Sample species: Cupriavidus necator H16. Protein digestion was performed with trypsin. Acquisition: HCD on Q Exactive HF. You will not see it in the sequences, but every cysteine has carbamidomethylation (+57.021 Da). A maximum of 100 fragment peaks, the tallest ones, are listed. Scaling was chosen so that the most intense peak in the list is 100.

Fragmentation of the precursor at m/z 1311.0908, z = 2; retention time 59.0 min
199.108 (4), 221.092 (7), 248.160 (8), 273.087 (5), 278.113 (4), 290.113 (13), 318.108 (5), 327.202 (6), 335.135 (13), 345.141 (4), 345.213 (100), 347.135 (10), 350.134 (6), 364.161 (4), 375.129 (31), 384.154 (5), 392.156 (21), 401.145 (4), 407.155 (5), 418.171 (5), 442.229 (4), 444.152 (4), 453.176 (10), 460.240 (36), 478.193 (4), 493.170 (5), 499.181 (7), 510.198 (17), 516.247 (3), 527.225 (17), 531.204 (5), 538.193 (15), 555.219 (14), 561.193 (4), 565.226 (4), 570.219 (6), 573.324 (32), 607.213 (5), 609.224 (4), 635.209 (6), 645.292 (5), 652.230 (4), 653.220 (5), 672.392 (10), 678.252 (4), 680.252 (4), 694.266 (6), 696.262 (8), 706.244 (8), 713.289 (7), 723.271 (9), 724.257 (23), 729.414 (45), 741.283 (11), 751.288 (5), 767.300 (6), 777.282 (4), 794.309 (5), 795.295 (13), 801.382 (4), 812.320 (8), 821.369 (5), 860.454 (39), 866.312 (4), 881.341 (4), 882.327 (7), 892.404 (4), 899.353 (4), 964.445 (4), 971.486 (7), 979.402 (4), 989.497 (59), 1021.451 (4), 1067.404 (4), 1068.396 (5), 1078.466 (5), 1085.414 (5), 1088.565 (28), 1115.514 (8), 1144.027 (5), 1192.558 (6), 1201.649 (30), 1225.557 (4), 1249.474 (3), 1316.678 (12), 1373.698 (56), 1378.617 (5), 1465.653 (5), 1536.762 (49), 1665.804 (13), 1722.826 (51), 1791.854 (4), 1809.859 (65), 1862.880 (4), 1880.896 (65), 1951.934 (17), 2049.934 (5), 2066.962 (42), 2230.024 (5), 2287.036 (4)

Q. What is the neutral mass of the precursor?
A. 2620.167 Da, which is the difference m/z − 1.00728 multiplied by 2.

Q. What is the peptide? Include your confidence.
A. GNYGYN(deam)AASGEYGDLVEMGVLDPTK, probability 98%

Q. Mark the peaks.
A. 345.213 y(3), 1809.859 y(17), 1880.896 y(18), 989.497 y(9), 1373.698 y(13), 1722.826 y(16), 1536.762 y(14), 729.414 y(7), 2066.962 y(20), 860.454 y(8), 460.240 y(4), 573.324 y(5), 375.129 b(4)-NH3, 1201.649 y(11), 1088.565 y(10), 724.257 b(7)-NH3, 392.156 b(4), 1951.934 y(19), 527.225 a(5), 538.193 b(5)-NH3, 555.219 b(5), 795.295 b(8)-NH3, 1665.804 y(15), 335.135 b(3), 1316.678 y(12), 741.283 b(7), 672.392 y(6), 723.271 b(7)-H2O, 812.320 b(8), 248.160 y(2), 1115.514 y(21)²⁺, 499.181 YGYN(deam) internal, 971.486 y(9)-H2O, 221.092 YG internal, 882.327 b(9)-NH3, 713.289 a(7), 327.202 y(3)-H2O, 350.134 YN(deam)A internal, 794.309 b(8)-H2O, 2049.934 y(20)-NH3, 407.155 GYN(deam)A internal, 1068.396 b(11)-NH3, 384.154 YGY internal, 653.220 b(6)-NH3, 1144.027 y(22)²⁺, 1085.414 b(11), 318.108 b(3)-NH3, 2230.024 y(21), 1862.880 y(18)-H2O, 899.353 b(9), 364.161 a(4), 1225.557 y(23)²⁺, 278.113 NY internal, 199.108 PT internal, 652.230 b(6)-H2O, 1791.854 y(17)-H2O, 345.141 N(deam)AAS internal, 2287.036 y(22), 1067.404 b(11)-H2O, 881.341 b(9)-H2O, 442.229 y(4)-H2O

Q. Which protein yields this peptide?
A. Chaperonin GroEL (groEL, Q0KDR7), residues 474 to 498.

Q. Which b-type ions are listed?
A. b3, b4, b5, b7, b8, b9 and b11.

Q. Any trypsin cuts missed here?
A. None present.